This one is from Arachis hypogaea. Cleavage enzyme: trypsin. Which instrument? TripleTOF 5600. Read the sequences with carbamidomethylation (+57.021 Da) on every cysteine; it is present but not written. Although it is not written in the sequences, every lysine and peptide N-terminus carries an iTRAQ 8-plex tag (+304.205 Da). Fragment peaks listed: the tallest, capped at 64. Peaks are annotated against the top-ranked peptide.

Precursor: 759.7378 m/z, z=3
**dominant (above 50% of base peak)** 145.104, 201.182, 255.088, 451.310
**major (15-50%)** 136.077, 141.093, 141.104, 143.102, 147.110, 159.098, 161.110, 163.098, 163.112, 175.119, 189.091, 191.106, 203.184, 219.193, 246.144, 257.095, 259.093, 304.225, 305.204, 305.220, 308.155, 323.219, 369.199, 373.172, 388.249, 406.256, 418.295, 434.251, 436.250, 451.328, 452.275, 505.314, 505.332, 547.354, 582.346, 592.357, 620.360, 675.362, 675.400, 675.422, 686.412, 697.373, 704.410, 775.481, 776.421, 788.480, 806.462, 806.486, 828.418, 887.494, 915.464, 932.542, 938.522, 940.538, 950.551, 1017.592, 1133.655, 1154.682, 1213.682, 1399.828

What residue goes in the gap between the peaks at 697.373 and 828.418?
Between the peaks lies a gap of 131.045, matching methionine (M), for which the residue mass is 131.040.

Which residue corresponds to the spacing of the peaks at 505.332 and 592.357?
A residue mass of 87.032, that of serine (S), matches the observed gap of 87.025.

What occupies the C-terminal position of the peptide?
Lysine, written K.

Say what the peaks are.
{"y1": 451.310, "y2": 582.346, "y3": 697.373, "y4": 828.418, "y5": 915.464, "b1": 406.256, "b2": 505.332, "b3": 592.357, "b5": 806.486, "b7": 950.551, "b4-H2O": 675.400, "b5-H2O": 788.480, "b7-H2O": 932.542}

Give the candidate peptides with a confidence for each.
TVSTLSGIDAISMDMK
Match probability: 0.99

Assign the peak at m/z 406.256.
m/z 406.256 is assigned as b1, that is, the first residue (T), charge 1+.

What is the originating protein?
HMA domain-containing protein (Ahy_A04g018096, A0A445DCX3), residues 22 to 37 (other genes whose proteins hold it: 3).

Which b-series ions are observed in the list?
b1, b2, b3, b5 and b7.

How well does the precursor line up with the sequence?
m/z (calc) = 759.7479; error = -13.2 ppm.